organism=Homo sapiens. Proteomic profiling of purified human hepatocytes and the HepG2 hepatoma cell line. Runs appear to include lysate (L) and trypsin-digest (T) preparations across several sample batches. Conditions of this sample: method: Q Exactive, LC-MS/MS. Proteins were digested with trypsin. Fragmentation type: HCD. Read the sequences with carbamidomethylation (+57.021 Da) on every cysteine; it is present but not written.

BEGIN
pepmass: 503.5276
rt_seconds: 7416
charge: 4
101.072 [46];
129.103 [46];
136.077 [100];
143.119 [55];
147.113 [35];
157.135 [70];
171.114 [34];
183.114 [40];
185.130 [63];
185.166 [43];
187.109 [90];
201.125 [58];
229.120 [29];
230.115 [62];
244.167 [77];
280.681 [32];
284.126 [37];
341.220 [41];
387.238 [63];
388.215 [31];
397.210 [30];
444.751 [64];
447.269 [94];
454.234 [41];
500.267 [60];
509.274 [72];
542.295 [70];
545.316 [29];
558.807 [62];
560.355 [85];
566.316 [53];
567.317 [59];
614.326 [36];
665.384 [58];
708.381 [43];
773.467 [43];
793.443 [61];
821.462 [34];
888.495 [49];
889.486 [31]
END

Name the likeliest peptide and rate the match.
{"IGPEGLVTQVEN[+0.9840]GGVLGSRK": "99%"}

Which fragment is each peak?
* 101.072 = immonium Q
* 129.103 = y1-H2O
* 143.119 = a2
* 147.113 = y1
* 171.114 = b2
* 183.114 = internal-VT-H2O
* 201.125 = internal-VT
* 229.120 = internal-VE
* 230.115 = internal-TQ
* 280.681 = y5^2
* 284.126 = internal-GPE
* 387.238 = y8^2
* 397.210 = b4
* 444.751 = y9^2
* 447.269 = y4
* 454.234 = b5
* 500.267 = y10-H2O^2
* 509.274 = y10^2
* 558.807 = y11^2
* 560.355 = y5
* 567.317 = b6
* 773.467 = y8
* 888.495 = y9

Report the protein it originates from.
Pyruvate kinase PKLR (PKLR, P30613), residues 231 to 250.

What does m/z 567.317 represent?
mz=567.317; ion=b6; description=the first 6 residues (IGPEGL), charge 1+

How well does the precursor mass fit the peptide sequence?
The calculated m/z comes out at 503.5259, for an error of +3.3 ppm.